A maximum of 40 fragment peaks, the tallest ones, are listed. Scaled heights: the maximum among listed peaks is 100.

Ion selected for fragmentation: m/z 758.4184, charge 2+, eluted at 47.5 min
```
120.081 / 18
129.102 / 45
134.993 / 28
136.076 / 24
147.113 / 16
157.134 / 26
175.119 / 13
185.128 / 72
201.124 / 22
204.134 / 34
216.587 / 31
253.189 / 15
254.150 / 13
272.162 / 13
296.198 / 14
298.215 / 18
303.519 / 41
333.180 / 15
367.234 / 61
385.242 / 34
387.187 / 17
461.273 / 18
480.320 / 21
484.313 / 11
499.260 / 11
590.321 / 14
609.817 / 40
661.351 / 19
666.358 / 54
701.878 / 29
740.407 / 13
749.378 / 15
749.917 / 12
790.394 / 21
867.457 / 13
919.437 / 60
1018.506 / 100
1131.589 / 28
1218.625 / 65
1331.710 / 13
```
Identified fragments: 147.113 is y(1) | 204.134 is y(2) | 333.180 is y(3) | 461.273 is y(4) | 590.321 is y(5) | 661.351 is y(6) | 790.394 is y(7) | 919.437 is y(8) | 1018.506 is y(9) | 1131.589 is y(10) | 1218.625 is y(11) | 609.817 is y(11)++ | 1331.710 is y(12) | 666.358 is y(12)++ | 701.878 is y(13)++ | 185.128 is b(2) | 298.215 is b(3) | 385.242 is b(4) | 129.102 is y(1)-H2O | 387.187 is y(7)-NH3++ | 367.234 is b(4)-H2O | 480.320 is b(5)-H2O | 157.134 is a(2) | 201.124 is internal IS | 254.150 is internal AIS-H2O | 272.162 is internal AIS
Hits:
1. IAISIVEEAEKEGK (firm)
Molecular formula: C66H114N16O24 | Calculated monoisotopic mass: 1514.8192 Da | Share of listed intensity explained: 77% | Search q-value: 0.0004 | From protein: Cysteine synthase (cysK, A0ABT6TR73) | Observed mass: 1514.822 Da | Order not shown by the fragments: none

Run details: The sample was taken from Cohnella sp. Conditions of this sample: strain: 56 VKM B-36720; genome: JAZDQE000000000; material: culture supernatant (secretome); extract: in-gel tryptic digest. Enzymatic digestion was performed using trypsin. Spectra were acquired by HCD fragmentation; the instrument was Q Exactive HF.